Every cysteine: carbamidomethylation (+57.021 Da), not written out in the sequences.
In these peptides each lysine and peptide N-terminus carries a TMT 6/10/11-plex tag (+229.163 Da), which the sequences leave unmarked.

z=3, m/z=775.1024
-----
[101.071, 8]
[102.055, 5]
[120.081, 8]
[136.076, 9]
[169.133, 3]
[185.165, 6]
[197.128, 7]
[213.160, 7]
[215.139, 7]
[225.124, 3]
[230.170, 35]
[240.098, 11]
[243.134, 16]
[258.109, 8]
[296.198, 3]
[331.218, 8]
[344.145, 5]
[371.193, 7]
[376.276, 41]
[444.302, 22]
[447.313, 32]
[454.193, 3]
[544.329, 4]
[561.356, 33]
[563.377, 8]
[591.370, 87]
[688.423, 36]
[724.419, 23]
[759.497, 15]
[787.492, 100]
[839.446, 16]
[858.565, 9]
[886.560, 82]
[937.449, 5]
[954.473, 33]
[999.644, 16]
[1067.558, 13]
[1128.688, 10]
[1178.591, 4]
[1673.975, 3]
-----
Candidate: TLFPVVLEQLDDYNAK
Confidence: confident, 99%
Precursor error: -1.0 ppm | Bonds covered: 15 of 15 | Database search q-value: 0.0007 | Protein: Laminin subunit alpha-4 (LAMA4, Q16363) | Position in protein: 469-484 | Neutral mass: 2322.285 Da | Order not shown by the fragments: none
Peaks accounted for: {"787.492": "b5", "591.370": "b3", "886.560": "b6", "376.276": "y1", "688.423": "b4", "230.170": "tag ion", "954.473": "y6", "561.356": "y3", "447.313": "y2", "724.419": "y4", "444.302": "b2", "243.134": "int(LE)", "839.446": "y5", "999.644": "b7", "759.497": "a5", "1067.558": "y7", "240.098": "int(EQ-18)", "1128.688": "b8", "136.076": "Y immonium", "858.565": "a6", "563.377": "a3", "101.071": "Q immonium", "120.081": "F immonium", "258.109": "int(EQ)", "331.218": "b1", "371.193": "int(LEQ)", "215.139": "int(LE-28)", "213.160": "int(VL)", "197.128": "int(PV)", "185.165": "int(VL-28)", "102.055": "E immonium", "344.145": "int(LDD)", "937.449": "y6-17", "544.329": "y3-17", "1178.591": "y8-17", "296.198": "int(PVV)", "169.133": "int(PV-28)", "225.124": "int(LE-18)"}

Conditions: The material is from Homo sapiens. Sample conditions: material: esophageal biopsy; multiplexed: Barrett's esophagus, paired adjacent normal and non-Barrett's control biopsies. The proteins underwent trypsin digestion. The data come from Q Exactive HF-X. Note that fragments of known charge are reported as if singly charged.